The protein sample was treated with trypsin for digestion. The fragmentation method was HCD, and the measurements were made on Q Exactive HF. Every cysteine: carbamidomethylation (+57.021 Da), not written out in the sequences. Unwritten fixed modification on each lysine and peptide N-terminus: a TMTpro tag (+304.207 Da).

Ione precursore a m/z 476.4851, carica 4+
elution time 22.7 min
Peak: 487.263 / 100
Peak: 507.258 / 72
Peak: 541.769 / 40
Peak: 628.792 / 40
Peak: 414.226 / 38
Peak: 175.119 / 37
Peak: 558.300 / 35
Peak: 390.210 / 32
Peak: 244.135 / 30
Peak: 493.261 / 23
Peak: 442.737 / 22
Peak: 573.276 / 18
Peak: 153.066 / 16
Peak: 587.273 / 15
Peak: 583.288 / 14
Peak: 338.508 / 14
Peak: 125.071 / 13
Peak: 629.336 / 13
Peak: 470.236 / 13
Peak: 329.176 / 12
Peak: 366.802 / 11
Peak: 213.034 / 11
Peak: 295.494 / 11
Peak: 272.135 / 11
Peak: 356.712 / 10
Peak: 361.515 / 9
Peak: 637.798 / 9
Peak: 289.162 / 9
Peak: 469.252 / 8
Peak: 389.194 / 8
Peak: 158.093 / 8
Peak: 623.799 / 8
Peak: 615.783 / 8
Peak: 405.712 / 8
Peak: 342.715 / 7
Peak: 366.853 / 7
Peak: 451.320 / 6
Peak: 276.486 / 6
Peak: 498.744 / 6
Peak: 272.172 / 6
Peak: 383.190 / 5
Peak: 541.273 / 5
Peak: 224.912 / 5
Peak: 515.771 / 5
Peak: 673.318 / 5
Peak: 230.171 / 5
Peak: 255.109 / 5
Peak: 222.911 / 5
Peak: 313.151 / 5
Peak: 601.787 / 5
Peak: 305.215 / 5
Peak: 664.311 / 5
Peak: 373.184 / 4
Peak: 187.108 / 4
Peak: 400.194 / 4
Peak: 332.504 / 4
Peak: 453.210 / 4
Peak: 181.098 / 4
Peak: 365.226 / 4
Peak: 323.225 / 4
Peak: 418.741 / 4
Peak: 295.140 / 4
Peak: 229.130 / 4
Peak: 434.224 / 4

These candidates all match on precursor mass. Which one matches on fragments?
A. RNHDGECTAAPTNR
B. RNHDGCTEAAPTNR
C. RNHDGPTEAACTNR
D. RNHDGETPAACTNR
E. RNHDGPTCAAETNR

A, that is, RNHDGECTAAPTNR.

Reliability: firm
Assigned peaks:
158.093	y1-NH3
175.119	y1
244.135	y4^2+
272.135	y2-NH3
276.486	b4^3+
289.162	y2
295.140	internal PTN-H2O
295.494	b5^3+
305.215	intact tag
313.151	internal PTN
338.508	b6^3+
356.712	b3^2+
373.184	y3-NH3
390.210	y3
405.712	b4-NH3^2+
414.226	b4^2+
434.224	b5-NH3^2+
442.737	b5^2+
469.252	y4-H2O
470.236	y4-NH3
487.263	y4
498.744	b6-NH3^2+
507.258	b6^2+
541.273	y5-NH3
558.300	y5
587.273	b7^2+
628.792	b8-H2O^2+
629.336	y6
637.798	b8^2+
664.311	b9-H2O^2+
673.318	b9^2+